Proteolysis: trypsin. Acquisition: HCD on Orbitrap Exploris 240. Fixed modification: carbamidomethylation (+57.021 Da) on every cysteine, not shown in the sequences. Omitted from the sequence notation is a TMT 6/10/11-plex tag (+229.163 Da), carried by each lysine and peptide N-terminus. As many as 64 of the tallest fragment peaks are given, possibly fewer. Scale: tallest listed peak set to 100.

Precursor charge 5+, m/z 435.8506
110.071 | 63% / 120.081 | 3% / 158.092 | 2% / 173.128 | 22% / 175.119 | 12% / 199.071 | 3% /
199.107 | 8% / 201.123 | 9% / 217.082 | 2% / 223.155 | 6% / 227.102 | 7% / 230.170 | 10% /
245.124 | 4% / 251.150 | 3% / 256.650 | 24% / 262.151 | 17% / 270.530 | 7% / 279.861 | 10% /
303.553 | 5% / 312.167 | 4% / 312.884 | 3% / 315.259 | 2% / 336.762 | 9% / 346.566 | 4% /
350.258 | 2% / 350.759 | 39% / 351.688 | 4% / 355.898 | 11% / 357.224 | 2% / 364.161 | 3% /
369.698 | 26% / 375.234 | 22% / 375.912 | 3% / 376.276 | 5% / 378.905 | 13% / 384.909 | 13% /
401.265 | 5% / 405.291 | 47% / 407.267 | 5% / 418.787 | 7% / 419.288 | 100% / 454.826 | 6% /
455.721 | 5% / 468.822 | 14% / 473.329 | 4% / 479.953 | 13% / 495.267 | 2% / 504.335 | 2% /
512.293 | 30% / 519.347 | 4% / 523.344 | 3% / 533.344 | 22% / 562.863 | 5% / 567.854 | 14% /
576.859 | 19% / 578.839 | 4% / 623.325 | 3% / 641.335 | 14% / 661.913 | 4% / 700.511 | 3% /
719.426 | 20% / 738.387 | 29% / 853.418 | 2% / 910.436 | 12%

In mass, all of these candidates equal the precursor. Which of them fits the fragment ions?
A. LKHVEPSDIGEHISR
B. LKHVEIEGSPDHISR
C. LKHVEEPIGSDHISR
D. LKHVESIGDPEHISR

Select D (LKHVESIGDPEHISR). Matched b and y ions per candidate: 14 for A, 13 for B, 13 for C and 24 for D.

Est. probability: 99%
Peak assignments: 419.288: b3^2, 110.071: imm H, 350.759: b2^2, 512.293: y4, 738.387: y6, 369.698: y6^2, 256.650: y4^2, 375.234: y3, 533.344: b5^2, 173.128: int SI-CO, 719.426: b9^2, 576.859: b6^2, 262.151: y2, 641.335: y5, 468.822: b4^2, 567.854: b6-H2O^2, 384.909: b6^3, 479.953: b9^3, 910.436: y8, 175.119: y1, 355.898: b5^3, 279.861: b3^3, 230.170: tag ion, 201.123: int SI, 199.107: int PE-CO, 227.102: int PE, 223.155: int HI-CO, 455.721: y8^2, 245.124: y2-NH3, 312.167: y5-H2O^2, 661.913: b8^2, 364.161: int PEH, 251.150: int HI, 199.071: int ES-H2O, 623.325: y5-H2O, 700.511: b2, 312.884: b4^3, 158.092: y1-NH3, 357.224: y3-H2O, 217.082: int ES, 315.259: a1, 853.418: y7, 495.267: y4-NH3